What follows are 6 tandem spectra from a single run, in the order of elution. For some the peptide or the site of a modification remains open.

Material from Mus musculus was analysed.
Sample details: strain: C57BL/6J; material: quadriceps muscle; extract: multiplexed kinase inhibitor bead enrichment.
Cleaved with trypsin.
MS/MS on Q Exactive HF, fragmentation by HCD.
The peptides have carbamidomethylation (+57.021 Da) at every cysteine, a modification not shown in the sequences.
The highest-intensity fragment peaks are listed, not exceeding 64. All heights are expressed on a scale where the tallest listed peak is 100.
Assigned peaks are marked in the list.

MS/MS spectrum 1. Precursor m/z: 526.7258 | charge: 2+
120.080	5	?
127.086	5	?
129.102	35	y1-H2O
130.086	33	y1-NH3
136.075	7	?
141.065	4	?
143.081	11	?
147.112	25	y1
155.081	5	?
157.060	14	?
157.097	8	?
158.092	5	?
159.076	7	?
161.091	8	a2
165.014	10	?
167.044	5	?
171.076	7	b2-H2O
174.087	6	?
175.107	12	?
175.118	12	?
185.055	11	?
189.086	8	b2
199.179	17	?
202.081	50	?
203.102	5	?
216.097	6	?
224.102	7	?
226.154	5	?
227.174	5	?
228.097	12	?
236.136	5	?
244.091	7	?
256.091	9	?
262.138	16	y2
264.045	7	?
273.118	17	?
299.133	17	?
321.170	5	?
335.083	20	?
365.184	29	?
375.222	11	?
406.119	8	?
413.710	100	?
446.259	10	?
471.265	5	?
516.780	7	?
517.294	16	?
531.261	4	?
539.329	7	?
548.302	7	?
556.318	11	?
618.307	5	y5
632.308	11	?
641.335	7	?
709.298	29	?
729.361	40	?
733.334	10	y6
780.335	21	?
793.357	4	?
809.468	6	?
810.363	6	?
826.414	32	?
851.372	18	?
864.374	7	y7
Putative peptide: STMDIENDK, probable, 85%; else something else, outside chance, 15%
Share of listed intensity explained: 18% | Bond coverage: 5 of 8

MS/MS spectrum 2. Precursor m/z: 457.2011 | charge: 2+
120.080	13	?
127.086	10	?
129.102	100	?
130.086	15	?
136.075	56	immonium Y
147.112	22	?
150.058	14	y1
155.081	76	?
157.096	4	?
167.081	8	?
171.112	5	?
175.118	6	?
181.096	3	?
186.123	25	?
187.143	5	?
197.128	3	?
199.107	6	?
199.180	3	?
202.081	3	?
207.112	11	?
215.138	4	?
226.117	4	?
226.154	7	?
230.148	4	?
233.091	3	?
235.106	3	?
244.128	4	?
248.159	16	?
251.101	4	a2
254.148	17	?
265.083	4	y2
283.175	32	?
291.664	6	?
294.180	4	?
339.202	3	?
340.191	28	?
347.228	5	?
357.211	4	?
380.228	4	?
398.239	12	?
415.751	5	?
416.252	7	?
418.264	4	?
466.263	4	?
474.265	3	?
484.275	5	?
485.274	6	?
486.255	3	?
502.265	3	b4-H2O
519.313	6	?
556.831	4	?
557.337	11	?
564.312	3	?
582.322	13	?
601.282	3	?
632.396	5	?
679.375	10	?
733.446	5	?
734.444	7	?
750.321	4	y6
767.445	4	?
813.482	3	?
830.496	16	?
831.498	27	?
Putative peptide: YDKIEDM, uncertain, 40%; else something else, uncertain, 60%

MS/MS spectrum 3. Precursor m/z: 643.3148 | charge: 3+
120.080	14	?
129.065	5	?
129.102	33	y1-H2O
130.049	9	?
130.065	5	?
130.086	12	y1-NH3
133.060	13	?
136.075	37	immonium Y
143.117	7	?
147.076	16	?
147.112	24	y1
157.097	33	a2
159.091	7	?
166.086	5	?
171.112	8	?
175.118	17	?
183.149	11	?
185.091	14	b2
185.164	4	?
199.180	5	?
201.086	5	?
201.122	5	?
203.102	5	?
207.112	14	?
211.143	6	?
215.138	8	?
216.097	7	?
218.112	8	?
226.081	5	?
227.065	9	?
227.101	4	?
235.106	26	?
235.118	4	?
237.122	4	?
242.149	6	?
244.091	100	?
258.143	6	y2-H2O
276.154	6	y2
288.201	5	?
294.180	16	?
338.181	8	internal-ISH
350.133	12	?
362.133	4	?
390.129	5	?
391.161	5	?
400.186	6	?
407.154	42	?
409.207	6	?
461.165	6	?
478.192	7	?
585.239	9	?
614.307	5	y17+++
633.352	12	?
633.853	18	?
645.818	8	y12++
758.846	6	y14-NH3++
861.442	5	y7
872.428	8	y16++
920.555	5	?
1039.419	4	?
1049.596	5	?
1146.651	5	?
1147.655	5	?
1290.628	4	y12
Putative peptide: SPPLQDGGSDISHYVVEK, probable, 90%
Share of listed intensity explained: 29% | Bond coverage: 6 of 17

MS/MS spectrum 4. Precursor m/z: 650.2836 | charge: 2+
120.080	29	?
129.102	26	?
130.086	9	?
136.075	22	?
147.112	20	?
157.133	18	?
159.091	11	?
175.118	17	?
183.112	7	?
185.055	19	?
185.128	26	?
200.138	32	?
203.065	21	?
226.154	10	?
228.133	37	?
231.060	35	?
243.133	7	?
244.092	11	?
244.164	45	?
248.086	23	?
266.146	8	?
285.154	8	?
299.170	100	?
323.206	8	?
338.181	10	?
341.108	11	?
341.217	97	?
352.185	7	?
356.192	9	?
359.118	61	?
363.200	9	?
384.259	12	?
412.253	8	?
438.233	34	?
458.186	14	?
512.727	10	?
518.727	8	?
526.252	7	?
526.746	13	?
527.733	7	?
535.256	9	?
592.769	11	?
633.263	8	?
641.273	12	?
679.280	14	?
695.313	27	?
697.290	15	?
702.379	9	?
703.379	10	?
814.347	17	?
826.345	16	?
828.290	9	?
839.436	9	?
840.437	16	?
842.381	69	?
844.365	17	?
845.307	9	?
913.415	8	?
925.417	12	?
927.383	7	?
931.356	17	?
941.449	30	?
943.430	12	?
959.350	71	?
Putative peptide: unknown

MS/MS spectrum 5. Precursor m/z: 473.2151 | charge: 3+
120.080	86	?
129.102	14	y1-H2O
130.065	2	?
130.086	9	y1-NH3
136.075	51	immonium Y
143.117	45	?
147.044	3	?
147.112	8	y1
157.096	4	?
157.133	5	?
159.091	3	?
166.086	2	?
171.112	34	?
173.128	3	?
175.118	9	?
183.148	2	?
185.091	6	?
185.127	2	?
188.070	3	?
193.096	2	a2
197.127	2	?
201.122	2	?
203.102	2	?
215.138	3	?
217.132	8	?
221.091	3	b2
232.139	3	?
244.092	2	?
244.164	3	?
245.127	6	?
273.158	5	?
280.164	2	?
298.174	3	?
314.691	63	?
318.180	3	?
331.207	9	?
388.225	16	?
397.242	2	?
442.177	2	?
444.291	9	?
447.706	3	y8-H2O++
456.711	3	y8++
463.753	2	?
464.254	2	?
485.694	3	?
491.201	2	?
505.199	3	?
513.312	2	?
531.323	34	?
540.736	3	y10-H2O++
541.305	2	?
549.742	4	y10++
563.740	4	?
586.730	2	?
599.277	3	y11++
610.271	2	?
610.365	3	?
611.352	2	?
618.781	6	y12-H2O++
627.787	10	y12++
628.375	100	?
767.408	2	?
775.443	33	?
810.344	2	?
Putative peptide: YGVGEPLESMAVK with a calcium ion in place of two protons (+37.947 Da); the site is not settled, uncertain, 40%; else something else, uncertain, 60%

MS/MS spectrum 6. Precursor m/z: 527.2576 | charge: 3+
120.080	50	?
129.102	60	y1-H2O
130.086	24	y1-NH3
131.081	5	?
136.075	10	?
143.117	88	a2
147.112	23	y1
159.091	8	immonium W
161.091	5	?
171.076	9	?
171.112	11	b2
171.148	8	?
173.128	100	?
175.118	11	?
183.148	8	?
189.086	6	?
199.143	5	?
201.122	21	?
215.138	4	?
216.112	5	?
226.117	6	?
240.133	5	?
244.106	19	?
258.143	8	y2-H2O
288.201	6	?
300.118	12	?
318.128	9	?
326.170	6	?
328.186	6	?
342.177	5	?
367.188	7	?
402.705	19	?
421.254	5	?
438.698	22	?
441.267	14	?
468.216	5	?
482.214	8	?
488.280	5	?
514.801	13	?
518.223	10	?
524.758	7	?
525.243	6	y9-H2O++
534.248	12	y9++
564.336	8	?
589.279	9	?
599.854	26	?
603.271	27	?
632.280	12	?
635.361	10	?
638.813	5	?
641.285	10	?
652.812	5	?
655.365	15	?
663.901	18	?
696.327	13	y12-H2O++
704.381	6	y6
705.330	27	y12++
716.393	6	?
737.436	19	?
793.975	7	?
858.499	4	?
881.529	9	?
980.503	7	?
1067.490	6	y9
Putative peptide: GIGWVPIDSLEVEK plus a calcium ion in place of two protons (+37.947 Da), site not determined, uncertain, 40%; else something else, uncertain, 60%